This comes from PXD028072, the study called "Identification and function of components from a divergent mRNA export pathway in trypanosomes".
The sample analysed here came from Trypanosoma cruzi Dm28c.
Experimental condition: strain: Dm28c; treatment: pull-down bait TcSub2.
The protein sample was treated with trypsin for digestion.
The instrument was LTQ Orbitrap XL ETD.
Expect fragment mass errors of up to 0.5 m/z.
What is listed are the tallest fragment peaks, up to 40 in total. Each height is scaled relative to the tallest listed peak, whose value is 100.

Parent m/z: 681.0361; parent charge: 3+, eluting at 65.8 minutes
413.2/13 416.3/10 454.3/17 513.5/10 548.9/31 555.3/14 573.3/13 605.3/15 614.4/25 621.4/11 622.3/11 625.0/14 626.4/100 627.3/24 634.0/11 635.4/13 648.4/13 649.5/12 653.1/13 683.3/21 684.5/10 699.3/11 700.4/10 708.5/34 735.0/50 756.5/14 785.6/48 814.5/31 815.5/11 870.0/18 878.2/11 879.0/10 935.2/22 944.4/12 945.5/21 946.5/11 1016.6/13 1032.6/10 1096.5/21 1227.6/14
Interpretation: TALSVTPQNIAMMGPLLQR [99%]
PTMs: none | Molecular formula: C88H153N25O26S2 | Mass error: +0.2 ppm | Share of listed intensity explained: 75% | Bond coverage: 9 of 18 | Source protein: Uncharacterized protein (TCDM_04906, V5BF96) | Residues: 387-405 | Protein's organism: Trypanosoma cruzi | Neutral mass: 2040.086 Da | Residues whose order the peaks leave open: T1-A2, L3-V5, P7-I10, P15-L16, L17-R19
Marked peaks: 416.3: y3 +LQR; 626.4: y5 +PL; 683.3: y6 +G; 814.5: y7 +M; 945.5: y8 +M; 1016.6: y9 +A; 735.0: y13(2+); 785.6: y14(2+) +T; 935.2: y17(2+) +LSV; 573.3: b6; 513.5: b10(2+); 1096.5: b11 +A; 548.9: b11(2+); 1227.6: b12 +M; 614.4: b12(2+); 708.5: b14(2+) +MG; 454.3: b5-H2O; 555.3: b6-H2O; 605.3: b12-H2O(2+); 699.3: b14-H2O(2+); 627.3: y5 13C; 684.5: y6 13C; 815.5: y7 13C; 946.5: y8 13C